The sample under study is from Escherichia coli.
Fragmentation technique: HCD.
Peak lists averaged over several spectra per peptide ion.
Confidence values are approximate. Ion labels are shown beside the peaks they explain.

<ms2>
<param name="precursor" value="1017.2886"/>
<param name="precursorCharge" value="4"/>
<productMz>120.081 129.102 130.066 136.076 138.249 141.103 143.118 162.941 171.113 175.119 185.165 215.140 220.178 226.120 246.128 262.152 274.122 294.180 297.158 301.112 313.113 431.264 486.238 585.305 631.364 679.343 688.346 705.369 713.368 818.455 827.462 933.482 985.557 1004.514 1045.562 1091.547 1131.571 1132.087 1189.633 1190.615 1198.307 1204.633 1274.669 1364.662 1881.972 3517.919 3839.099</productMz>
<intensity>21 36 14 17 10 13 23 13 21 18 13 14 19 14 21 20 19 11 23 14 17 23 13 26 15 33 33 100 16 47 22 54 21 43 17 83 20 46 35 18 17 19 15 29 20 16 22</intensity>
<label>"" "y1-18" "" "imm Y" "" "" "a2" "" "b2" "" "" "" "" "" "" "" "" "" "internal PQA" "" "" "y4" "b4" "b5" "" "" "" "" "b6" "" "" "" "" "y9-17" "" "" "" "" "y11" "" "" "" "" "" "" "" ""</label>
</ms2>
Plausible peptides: {"GIEWVQIDEPALVLELPQAWLNAYKPAYDALQGQVK": "about even"}